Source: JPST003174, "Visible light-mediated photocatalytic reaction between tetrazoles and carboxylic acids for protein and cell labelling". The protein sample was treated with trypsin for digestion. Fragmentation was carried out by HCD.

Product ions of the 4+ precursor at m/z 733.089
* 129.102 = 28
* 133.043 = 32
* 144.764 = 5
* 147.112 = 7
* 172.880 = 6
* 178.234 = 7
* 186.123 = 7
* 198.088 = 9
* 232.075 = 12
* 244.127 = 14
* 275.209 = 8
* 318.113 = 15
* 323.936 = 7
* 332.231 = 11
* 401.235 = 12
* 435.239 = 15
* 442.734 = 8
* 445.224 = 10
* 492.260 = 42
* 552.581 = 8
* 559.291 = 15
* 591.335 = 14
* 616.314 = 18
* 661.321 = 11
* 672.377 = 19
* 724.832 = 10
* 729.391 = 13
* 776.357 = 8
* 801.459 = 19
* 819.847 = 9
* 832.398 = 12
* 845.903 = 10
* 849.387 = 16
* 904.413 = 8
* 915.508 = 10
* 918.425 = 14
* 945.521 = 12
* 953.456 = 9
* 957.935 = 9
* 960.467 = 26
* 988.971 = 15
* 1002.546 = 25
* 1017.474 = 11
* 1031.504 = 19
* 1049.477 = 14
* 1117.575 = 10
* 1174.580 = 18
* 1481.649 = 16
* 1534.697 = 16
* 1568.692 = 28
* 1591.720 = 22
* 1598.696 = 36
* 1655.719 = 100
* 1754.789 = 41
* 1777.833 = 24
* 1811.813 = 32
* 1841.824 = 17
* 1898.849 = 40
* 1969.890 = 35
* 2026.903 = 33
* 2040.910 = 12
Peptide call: IKDAMIC[Carbamidomethyl]AGASGVSSC[Carbamidomethyl]M[Oxidation]GDSGGPLVC[Carbamidomethyl]K[Carbamidomethyl]K [70%]; anything else [30%]
Ions assigned: y15 at 1655.719, y3 at 492.260, y16 at 1754.789, y18 at 1898.849, y19 at 1969.890, y20 at 2026.903, y17 at 1811.813, imm. C(cam) at 133.043, y1-H2O at 129.102, y14 at 1568.692, b9 at 960.467, y9 at 1002.546, b16-NH3 at 1591.720, b6 at 672.377, y6 at 801.459, b10 at 1031.504, y11 at 1174.580, y13 at 1481.649, internal DAM at 318.113, b5 at 559.291, y4 at 591.335, y21^2 at 1049.477, y6^2 at 401.235, b7 at 832.398, internal C[Carbamidomethyl]A at 232.075, y21-CH4SO^2 at 1017.474, y12^2 at 661.321, y2 at 332.231, y10 at 1117.575, y8 at 915.508, internal VC[Carbamidomethyl]K[Carbamidomethyl] at 445.224, y15-NH3^2 at 819.847, y15^3 at 552.581, y1 at 147.112